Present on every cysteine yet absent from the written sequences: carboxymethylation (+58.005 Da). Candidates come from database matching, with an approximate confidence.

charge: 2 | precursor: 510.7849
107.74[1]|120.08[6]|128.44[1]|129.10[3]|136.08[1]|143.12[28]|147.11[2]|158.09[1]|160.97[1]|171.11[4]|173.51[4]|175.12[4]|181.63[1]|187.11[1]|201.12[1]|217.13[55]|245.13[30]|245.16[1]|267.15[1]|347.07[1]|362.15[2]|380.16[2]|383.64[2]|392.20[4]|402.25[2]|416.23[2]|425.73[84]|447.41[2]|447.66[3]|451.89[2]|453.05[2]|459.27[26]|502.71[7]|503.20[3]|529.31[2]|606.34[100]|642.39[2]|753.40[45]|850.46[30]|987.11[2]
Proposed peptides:
  GIPFFGQVR (prob. 99%)
Monoisotopic mass: 1019.5553 Da; Error: -0.0 ppm; Explained intensity: 89%; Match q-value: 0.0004
Peaks accounted for: 120.08 (F immonium); 143.12 (a2); 158.09 (y1-17); 171.11 (b2); 175.12 (y1); 217.13 (int PF-28); 245.13 (int PF); 392.20 (int PFF); 402.25 (y3); 425.73 (y7^2+); 459.27 (y4); 606.34 (y5); 753.40 (y6); 850.46 (y7)

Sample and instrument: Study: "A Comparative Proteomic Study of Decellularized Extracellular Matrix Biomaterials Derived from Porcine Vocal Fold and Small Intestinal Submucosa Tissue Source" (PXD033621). The sample comes from Sus scrofa. Sample conditions: material: vocal fold; treatment: native (not decellularized). Digestion was done with trypsin. Measured on Orbitrap Fusion.